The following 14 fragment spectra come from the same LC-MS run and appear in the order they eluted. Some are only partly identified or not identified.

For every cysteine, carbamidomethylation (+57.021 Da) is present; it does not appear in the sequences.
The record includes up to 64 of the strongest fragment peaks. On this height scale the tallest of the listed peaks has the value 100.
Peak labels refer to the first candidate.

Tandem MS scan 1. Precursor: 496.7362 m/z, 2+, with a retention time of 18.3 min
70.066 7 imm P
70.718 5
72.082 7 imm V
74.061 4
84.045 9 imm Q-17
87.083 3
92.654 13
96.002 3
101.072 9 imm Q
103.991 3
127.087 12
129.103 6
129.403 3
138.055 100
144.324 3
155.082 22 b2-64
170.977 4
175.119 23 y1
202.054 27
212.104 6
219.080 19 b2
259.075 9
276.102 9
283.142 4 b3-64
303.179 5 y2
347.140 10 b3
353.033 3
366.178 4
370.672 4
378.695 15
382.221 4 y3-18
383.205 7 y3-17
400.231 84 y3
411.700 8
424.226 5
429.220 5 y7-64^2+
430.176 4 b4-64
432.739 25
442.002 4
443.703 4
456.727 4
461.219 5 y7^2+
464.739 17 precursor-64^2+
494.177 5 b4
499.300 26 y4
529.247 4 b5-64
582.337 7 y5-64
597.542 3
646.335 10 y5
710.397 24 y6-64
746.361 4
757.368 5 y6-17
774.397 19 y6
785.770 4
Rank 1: AM(ox)QM(ox)VPQR (very strong, 99%)
PTMs: oxidation on M2 and oxidation on M4; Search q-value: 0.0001; Observed mass: 991.458 Da

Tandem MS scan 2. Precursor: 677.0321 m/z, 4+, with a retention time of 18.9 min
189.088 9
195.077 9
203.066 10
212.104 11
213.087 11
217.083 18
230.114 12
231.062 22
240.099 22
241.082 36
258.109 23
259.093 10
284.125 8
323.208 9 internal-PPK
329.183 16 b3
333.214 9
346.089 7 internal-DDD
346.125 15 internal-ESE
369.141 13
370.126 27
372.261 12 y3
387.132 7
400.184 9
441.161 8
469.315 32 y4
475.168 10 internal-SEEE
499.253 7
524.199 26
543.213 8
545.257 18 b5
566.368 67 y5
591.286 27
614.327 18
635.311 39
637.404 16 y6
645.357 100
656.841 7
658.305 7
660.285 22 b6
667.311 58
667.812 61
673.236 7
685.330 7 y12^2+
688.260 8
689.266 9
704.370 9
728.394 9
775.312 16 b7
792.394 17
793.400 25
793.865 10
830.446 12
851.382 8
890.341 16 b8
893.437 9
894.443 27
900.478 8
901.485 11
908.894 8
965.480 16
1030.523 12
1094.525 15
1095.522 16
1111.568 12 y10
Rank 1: KAESEDDDDDSEEESEEEAPPPKK (strong, 90%)
PTMs: none; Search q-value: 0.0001; Observed mass: 2704.099 Da
Probably mixed in: QEEATM(ox)PSQSVK, charge 2, m/z 675.81; its peaks: b2 (258.109); y3 (333.214); y6 (645.357); y7 (792.394); y8 (893.437)

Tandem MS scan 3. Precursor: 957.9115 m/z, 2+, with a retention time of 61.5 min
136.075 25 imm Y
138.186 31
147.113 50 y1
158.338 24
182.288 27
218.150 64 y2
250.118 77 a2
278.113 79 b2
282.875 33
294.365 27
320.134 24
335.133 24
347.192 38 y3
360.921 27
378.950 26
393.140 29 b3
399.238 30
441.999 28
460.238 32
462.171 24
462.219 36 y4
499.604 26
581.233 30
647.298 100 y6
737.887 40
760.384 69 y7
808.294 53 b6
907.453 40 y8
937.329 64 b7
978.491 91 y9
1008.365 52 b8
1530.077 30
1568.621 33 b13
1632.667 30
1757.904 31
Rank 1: NYDYDHEAFLGQDEAK (very strong, 99%)
PTMs: none; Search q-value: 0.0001; Observed mass: 1913.808 Da

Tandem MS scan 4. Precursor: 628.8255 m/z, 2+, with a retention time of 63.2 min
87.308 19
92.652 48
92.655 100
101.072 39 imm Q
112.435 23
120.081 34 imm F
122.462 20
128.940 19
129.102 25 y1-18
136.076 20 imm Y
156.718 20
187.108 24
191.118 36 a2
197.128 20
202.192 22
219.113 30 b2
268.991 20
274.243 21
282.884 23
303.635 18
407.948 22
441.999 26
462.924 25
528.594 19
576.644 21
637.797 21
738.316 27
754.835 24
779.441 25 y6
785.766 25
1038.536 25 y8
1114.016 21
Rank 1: AFQMAEYLRK (weak, 60%)
Observed mass: 1255.636 Da

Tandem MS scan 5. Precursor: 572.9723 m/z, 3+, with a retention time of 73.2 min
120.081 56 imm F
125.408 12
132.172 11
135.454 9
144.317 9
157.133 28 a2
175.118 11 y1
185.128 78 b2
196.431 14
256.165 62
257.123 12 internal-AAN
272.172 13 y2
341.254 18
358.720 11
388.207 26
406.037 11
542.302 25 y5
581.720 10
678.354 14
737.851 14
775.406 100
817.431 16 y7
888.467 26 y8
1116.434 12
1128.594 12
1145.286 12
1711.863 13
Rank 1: LASSAANLTAFQQAAPR (strong, 90%)
PTMs: none; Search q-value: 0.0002; Observed mass: 1715.895 Da

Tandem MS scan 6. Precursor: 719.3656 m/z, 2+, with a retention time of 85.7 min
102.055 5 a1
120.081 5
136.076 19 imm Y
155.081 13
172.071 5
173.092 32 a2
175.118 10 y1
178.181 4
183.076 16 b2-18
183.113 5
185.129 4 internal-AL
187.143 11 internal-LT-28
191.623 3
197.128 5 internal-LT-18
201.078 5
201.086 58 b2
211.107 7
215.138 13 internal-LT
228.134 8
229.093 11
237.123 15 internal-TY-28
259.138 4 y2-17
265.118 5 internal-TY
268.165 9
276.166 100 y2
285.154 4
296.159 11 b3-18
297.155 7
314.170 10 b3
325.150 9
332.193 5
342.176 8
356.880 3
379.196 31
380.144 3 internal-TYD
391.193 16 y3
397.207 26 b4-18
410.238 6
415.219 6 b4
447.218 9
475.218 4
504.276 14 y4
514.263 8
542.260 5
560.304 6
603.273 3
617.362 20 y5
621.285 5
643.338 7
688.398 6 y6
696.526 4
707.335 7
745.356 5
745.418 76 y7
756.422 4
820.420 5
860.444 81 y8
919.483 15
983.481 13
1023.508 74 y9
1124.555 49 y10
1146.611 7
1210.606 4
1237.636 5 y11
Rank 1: EALTYDGALLDTR (very strong, 99%)
PTMs: none; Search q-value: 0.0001; Observed mass: 1436.717 Da

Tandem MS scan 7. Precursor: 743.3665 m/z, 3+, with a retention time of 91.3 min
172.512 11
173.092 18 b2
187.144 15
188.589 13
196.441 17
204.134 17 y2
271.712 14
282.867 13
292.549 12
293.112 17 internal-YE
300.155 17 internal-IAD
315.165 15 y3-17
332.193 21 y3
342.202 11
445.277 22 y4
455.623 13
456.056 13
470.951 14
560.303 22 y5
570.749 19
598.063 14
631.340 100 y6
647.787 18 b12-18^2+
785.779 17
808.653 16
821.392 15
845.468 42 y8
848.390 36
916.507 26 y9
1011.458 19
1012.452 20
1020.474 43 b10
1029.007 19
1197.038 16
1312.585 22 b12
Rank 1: TAPSARDYSAYEATIADLQGK (strong, 90%)
PTMs: none; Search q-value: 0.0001; Observed mass: 2227.078 Da

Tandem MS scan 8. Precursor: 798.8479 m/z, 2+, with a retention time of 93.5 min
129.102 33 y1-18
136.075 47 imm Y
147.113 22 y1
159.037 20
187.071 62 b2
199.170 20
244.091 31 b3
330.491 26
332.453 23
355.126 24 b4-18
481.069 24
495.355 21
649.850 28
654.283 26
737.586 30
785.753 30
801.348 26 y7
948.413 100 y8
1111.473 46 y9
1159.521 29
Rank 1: EGGELYFSDMYASK (strong, 90%)
PTMs: none; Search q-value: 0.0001; Observed mass: 1595.681 Da

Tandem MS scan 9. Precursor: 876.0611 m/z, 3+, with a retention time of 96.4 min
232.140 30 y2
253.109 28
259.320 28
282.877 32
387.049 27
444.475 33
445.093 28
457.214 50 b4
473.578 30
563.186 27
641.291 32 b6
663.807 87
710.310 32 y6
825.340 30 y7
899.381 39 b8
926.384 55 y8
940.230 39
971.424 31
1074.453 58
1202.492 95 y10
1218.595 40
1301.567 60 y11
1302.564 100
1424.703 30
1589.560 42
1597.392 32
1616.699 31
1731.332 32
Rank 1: ARDNPSEEAQNLVEFTDEEGYGR (strong, 90%)
PTMs: none; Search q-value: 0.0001; Observed mass: 2625.161 Da

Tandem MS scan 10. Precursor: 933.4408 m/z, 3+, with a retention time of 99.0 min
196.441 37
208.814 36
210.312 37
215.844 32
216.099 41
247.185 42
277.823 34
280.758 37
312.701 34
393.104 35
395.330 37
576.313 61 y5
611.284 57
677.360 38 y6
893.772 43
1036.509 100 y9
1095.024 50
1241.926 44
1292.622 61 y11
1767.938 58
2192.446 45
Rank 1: VPNNGEPQADFSHLQQPFDTPAFNK (weak, 60%)
Observed mass: 2797.301 Da

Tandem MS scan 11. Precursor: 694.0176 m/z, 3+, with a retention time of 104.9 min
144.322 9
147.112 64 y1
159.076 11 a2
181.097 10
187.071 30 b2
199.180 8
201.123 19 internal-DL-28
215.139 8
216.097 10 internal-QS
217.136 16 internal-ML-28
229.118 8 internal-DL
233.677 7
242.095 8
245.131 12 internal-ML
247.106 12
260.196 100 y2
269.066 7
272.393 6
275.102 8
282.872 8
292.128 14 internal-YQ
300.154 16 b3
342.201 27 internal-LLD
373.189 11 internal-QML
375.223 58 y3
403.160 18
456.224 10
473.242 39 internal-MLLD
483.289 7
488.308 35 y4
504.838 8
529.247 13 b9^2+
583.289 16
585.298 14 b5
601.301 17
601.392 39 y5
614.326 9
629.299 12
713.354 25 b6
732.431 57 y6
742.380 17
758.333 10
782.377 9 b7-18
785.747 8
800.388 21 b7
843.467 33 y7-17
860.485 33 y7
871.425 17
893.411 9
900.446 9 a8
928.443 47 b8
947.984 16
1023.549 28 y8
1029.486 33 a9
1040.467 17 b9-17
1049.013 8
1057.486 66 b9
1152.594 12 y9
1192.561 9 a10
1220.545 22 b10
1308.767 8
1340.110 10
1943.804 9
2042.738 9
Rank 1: ADLERQSQEYQMLLDIK (very strong, 99%)
PTMs: none; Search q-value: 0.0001; Observed mass: 2079.031 Da

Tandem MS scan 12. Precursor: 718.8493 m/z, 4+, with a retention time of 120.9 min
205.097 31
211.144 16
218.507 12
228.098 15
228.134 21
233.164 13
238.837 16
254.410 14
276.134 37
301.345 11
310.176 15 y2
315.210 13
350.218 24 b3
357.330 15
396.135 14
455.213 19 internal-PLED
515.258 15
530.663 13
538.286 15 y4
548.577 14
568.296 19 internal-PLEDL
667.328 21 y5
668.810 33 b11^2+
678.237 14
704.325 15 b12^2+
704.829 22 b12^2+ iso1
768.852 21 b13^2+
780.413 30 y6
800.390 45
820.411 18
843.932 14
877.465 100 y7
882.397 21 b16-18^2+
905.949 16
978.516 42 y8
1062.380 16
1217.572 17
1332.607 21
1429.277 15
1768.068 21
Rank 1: VLHMDRNSYYGAESASITPLEDLYK (strong, 90%)
PTMs: none; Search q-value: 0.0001; Observed mass: 2871.368 Da
Probably mixed in: FGAVFLWDSGSSVGDLSGHSK, charge 3, m/z 718.35; its peaks: b2 (205.097); b3 (276.134); y5 (515.258); y8 (800.390); y13 (1217.572); y14 (1332.607)

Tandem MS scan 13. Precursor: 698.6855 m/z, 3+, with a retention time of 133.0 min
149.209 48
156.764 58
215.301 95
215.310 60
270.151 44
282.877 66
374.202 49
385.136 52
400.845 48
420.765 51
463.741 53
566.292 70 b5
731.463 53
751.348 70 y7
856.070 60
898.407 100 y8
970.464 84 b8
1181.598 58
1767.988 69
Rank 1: LTDHVFEQILFSSSDDLK (weak, 60%)
Observed mass: 2093.035 Da

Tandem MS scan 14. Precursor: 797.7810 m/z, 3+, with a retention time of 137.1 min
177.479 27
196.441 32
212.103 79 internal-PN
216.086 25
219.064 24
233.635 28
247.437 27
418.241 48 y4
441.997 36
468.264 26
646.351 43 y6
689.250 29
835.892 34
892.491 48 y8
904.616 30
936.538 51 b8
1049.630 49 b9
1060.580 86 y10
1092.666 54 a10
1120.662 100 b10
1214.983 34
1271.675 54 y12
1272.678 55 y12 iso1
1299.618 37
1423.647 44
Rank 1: VVWLRPANIAPNPAFVLDGVSR (strong, 90%)
PTMs: none; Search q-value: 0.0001; Observed mass: 2390.321 Da

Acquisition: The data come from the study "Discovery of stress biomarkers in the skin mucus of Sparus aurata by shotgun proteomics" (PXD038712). Sample: Sparus aurata. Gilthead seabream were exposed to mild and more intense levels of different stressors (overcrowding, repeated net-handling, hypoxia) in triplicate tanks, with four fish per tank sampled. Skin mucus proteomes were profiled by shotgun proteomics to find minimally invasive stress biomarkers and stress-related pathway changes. Sample details: material: skin mucus; treatment: hypoxia. Digestion enzyme: trypsin. Acquisition was done on Q Exactive.